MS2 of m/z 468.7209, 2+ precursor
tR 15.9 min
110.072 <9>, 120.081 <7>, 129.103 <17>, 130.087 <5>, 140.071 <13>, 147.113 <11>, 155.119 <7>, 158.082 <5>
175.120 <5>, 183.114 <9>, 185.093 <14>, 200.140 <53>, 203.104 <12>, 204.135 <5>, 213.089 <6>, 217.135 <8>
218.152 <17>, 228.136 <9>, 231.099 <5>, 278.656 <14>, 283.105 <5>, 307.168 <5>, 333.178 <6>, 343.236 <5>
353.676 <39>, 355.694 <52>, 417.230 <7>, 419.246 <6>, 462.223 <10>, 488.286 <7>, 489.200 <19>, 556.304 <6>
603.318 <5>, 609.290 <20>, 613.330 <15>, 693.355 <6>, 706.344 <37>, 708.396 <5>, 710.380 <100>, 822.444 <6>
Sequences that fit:
1) ETPFEDAK (0.99)
Calculated monoisotopic mass: 935.4236 Da
Precursor error: +3.9 ppm
Explained intensity: 45%
Source protein: Dihydroorotase (pyrC, A0A4P6HJ11)
Residues: 318-325
Observed mass: 935.427 Da
Residues whose order the peaks leave open: E1-T2
Fragment matches: 200.140 -> y_2-H2O, 353.676 -> y_6^2, 706.344 -> y_6, 609.290 -> y_5, 489.200 -> internal PFED, 129.103 -> y_1-H2O, 218.152 -> y_2, 203.104 -> a_2, 147.113 -> y_1, 462.223 -> y_4, 120.081 -> imm. F, 333.178 -> y_3, 213.089 -> b_2-H2O, 231.099 -> b_2, 130.087 -> y_1-NH3
Likely co-fragmented peptide: NLPGHMLR, 2+, precursor 469.26. Ions: 175.120 -> y_1, 228.136 -> b_2, 419.246 -> y_3, 556.304 -> y_4, 613.330 -> y_5, 710.380 -> y_6

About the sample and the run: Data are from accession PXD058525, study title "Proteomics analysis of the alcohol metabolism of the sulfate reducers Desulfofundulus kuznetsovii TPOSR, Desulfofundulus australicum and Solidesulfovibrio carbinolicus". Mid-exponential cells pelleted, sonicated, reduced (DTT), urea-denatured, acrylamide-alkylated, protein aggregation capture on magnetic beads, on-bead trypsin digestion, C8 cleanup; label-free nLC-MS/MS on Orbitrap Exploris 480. Sample details: material: cells; genotype: wild type; treatment: electron donor: methanol; dose: 20 mM; medium: sulfate basal medium with cobalt and vitamin B12; time: mid-exponential phase. Digest: trypsin. MS/MS on Orbitrap Exploris 480, fragmentation by HCD.